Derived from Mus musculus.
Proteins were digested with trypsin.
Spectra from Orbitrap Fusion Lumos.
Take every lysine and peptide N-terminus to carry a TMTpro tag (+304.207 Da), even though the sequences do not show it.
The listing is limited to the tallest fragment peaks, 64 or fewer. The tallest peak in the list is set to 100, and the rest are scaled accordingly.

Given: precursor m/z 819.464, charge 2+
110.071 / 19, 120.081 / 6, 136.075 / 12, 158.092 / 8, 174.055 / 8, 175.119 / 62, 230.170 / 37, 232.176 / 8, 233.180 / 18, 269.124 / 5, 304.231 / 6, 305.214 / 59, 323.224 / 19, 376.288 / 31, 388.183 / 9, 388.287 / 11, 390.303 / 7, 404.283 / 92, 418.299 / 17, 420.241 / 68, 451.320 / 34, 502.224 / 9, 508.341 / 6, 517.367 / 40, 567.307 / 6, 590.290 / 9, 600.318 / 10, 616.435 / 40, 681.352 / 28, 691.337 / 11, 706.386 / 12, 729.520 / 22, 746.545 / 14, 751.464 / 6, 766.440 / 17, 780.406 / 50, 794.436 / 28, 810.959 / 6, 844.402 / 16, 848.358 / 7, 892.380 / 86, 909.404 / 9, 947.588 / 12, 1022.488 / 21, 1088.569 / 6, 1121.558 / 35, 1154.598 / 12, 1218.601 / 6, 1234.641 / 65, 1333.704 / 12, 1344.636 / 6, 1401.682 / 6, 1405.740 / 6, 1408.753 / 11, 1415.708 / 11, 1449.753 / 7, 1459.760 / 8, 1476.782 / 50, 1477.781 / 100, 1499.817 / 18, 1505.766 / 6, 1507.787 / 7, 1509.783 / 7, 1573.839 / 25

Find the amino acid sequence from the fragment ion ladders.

Neutral mass 1636.913 Da (precursor m/z 819.464, 2+).

y-ion series, C-terminus onward, starting at 19.018 (water plus a proton):
y1 175.119: +156.101 = R
y? 590.290: +415.171 = a gap that this step does not resolve
y? 691.337: +101.047 = T
y? 909.404: +218.067 = a gap that fits A + M(+15.99), or M + S (order open)
y? 1022.488: +113.084 = L/I
y? 1121.558: +99.070 = V
y? 1234.641: +113.083 = L/I
Taking the last y ion from MH+ leaves 403.28 = V with the terminal +304.21

Take a proton (1.007) as the start and read the b series from the N-terminus:
b1 404.283: +403.276 = V with the terminal +304.21
b2 517.367: +113.084 = L/I
b3 616.435: +99.068 = V
b4 729.520: +113.085 = L/I
b? 947.588: +218.068 = a gap that fits A + M(+15.99), or M + S (order open)

That gives VLVL<gap 218.068>T<gap 415.171>R; these steps do not settle the rest. L stands for leucine or isoleucine, which have the same mass.

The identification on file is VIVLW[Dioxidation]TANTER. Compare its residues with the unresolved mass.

218.068: W[Dioxidation], 218.069 by calculation
415.171: ANTE, 415.170 by calculation
Peptide mass: 1636.911 Da (calculated).

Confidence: 0.90
Peaks accounted for:
175.119  y1
590.290  y5
691.337  y6
909.404  y7
1022.488  y8
1121.558  y9
1234.641  y10
404.283  b1
517.367  b2
616.435  b3
729.520  b4
947.588  b5
158.092  y1-NH3
388.183  y3-NH3
502.224  y4-NH3
892.380  y7-NH3
376.288  a1
305.214  intact tag